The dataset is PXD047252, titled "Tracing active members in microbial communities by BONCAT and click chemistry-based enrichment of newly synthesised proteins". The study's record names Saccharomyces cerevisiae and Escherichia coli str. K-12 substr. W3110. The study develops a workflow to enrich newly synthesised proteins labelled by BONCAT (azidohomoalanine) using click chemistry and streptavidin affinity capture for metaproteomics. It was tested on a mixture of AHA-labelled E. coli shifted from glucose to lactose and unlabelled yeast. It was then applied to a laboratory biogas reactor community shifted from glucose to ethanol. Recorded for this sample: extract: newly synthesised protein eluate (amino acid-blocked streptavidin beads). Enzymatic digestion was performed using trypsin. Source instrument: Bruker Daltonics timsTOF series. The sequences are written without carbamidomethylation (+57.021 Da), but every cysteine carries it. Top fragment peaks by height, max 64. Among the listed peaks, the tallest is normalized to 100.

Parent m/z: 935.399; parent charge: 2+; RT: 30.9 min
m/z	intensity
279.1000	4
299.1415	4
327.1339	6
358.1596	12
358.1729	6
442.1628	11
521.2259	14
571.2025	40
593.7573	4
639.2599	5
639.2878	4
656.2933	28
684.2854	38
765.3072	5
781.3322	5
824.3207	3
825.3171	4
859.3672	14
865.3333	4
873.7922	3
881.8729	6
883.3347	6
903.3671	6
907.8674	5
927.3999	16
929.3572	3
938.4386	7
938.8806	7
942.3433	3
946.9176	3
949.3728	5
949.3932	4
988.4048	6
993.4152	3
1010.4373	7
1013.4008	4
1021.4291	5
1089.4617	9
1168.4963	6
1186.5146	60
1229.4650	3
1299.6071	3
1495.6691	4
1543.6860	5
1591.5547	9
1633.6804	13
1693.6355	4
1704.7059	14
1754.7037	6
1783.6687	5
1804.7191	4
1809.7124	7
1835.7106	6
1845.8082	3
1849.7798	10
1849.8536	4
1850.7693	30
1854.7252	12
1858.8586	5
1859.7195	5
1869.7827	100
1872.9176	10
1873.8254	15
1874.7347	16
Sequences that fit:
1. YYDELPTEGNEHGQAF (99%)
Monoisotopic mass: 1868.7853 Da; Backbone bonds with an ion: 9 of 15; Measured neutral mass: 1868.783 Da
Ion assignments:
859.3672: y8
988.4048: y9 +E
1089.4617: y10 +T
1186.5146: y11 +P
593.7573: y11^2+
1299.6071: y12 +L
1543.6860: y14 +DE
327.1339: b2 +YY
442.1628: b3 +D
571.2025: b4 +E
684.2854: b5 +L
781.3322: b6 +P
1633.6804: b14
1704.7059: b15 +A
1168.4963: y11-H2O
993.4152: b8-H2O
299.1415: a2
656.2933: a5
1869.7827: prec
358.1596: int. DEL
521.2259: int. YDEL